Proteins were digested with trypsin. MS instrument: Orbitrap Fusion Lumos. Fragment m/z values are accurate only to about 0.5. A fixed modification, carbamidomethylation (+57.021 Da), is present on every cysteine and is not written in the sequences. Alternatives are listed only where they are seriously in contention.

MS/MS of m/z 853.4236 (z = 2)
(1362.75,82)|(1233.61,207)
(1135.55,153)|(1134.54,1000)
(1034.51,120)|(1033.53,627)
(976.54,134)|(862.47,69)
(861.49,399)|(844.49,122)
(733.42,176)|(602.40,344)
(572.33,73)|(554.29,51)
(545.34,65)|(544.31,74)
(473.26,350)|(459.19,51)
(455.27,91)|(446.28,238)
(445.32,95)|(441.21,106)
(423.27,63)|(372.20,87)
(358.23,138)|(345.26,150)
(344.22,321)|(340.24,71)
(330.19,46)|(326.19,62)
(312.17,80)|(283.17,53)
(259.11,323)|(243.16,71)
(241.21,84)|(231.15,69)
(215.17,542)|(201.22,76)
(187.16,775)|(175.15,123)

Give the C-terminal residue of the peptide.
Arginine [R].

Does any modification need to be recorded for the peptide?
None to report.

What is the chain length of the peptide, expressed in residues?
Its length is 16 residues.

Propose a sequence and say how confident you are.
TLEEVTGDQMGVTGLR
Assignment confidence: 99%

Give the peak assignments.
1134.54: y11
187.16: a2
1033.53: y10
215.17: b2
861.49: y8
473.26: b4
602.40: y6
344.22: b3
446.28: y4
1233.61: y12
733.42: y7
1135.55: y11 isotope
345.26: y3
976.54: y9
175.15: y1
1034.51: y10 isotope
445.32: a4
455.27: b4-18
1362.75: y13
544.31: a5
572.33: b5
862.47: y8 isotope
545.34: y5
326.19: b3-18
554.29: b5-18

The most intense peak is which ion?
The m/z 1134.54 peak is y11, meaning the last 11 residues (TGDQMGVTGLR), charge 1+.

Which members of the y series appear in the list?
y1, y3, y4, y5, y6, y7, y8, y9, y10, y11, y12 and y13.